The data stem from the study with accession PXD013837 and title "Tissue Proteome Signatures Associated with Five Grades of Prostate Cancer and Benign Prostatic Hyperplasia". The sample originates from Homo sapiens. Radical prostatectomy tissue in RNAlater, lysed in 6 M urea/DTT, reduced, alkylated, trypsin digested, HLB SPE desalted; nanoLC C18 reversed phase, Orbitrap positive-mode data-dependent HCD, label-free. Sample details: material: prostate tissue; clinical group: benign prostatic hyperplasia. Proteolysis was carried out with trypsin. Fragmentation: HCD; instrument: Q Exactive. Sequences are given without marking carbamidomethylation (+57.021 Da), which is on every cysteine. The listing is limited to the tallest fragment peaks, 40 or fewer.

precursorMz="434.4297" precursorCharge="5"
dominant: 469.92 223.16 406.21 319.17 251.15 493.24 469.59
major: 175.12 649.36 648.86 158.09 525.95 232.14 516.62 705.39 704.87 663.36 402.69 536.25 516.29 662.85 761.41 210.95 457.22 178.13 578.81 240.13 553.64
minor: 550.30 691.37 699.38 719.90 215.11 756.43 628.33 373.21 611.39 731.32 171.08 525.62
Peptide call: HLGAQQRPAHRPGPATSSSGR
ID confidence: probable
Elemental formula: C89H146N36O28
Backbone bonds with an ion: 8 of 20
Protein match: Vinexin (SORBS3, O60504)
Species: Homo sapiens
Peak identities:
* 158.09 = y1-NH3+
* 175.12 = y1+
* 215.11 = y2-NH3+
* 223.16 = a2+
* 232.14 = y2+
* 251.15 = b2+
* 319.17 = y3+
* 406.21 = y4+
* 469.59 = b13+++
* 469.92 = b13+++ 13C
* 493.24 = y5+
* 525.62 = b15+++